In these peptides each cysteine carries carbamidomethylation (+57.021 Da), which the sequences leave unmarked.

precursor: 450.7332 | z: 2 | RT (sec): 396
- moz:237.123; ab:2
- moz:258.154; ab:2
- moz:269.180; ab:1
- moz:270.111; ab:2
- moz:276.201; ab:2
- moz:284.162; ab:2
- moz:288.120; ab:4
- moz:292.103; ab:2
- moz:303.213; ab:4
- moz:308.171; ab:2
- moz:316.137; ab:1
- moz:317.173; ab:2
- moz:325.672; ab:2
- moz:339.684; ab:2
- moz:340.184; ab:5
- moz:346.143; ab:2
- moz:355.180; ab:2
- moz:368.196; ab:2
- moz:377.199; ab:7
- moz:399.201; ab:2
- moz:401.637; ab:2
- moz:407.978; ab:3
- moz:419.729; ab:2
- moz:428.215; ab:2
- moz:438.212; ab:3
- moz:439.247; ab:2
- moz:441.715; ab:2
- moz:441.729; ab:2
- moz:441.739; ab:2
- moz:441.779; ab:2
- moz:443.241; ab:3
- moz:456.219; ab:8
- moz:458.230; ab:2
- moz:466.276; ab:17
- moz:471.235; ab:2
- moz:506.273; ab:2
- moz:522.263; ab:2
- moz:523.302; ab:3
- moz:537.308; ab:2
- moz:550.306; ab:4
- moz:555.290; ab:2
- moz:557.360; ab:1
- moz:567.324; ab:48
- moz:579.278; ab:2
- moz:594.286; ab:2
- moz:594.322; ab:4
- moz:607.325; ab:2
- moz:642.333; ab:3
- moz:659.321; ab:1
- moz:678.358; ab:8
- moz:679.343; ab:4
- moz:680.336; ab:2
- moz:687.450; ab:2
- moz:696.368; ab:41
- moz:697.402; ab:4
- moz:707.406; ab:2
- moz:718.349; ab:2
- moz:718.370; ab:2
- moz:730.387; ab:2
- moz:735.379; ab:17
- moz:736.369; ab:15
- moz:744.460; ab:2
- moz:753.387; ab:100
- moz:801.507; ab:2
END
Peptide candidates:
- FGETYKR, probability 99%
Explained intensity: 67%; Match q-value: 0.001; Measured neutral mass: 899.452 Da
Explained peaks:
303.213	y2
466.276	y3
567.324	y4
696.368	y5
753.387	y6
377.199	y6(2+)
678.358	y5-H2O
679.343	y5-NH3
339.684	y5-H2O(2+)
735.379	y6-H2O
368.196	y6-H2O(2+)
441.729	parent-H2O(2+)
288.120	int GET

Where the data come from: Sample species: Adineta vaga. Sample details: material: whole animal soluble protein extract. enzyme=trypsin. The instrument in this experiment was timsTOF Pro.